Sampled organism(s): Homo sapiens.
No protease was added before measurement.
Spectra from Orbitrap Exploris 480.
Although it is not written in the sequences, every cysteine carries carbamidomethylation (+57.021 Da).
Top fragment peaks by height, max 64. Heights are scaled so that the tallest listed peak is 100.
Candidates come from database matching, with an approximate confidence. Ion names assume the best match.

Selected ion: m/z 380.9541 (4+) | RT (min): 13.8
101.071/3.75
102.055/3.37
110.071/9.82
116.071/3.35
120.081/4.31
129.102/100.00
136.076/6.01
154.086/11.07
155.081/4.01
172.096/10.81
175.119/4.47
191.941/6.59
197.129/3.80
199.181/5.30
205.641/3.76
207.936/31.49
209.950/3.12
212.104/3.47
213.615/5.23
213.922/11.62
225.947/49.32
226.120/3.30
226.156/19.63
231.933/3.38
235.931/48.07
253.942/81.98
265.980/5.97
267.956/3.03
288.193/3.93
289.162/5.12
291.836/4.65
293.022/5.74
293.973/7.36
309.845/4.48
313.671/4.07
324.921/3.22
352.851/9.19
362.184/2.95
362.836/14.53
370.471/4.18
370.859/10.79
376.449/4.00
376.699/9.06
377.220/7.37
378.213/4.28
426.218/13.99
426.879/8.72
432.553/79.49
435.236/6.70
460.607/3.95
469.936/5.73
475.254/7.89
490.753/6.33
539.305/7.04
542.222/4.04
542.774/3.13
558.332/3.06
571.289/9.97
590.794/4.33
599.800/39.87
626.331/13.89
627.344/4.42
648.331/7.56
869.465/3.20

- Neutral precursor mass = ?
  1519.787 Da, obtained as 4 × (m/z − 1.00728).

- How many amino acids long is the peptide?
  14 amino acid residues.

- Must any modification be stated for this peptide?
  None.

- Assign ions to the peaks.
  immonium Q at 101.071, immonium H at 110.071, y1 at 175.119, internal PGG at 212.104, y3^2 at 213.615, b2 at 226.156, y2 at 289.162, y5^2 at 313.671, y9^3 at 362.184, prec-18^4 at 376.449, prec-17^4 at 376.699, y3 at 426.218, y12^3 at 432.553, y7^2 at 435.236, y13^3 at 475.254, y8-17^2 at 490.753, y4 at 539.305, internal PGGSQD at 542.222, y9^2 at 542.774, y10^2 at 571.289, y11-18^2 at 590.794, y11^2 at 599.800, y5 at 626.331, y12^2 at 648.331, y7 at 869.465

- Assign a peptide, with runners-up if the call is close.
  PKPGGSQDKSLHNR
Est. probability: 99%

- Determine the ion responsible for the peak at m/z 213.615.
  Identity of m/z 213.615: y3^2 - the last 3 residues (HNR), charge 2+.

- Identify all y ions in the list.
  y1, y2, y3, y4, y5, y7, y9, y10, y11, y12 and y13.

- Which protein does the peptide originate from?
  Secretogranin-3 (SCG3, Q8WXD2), residues 21 to 34.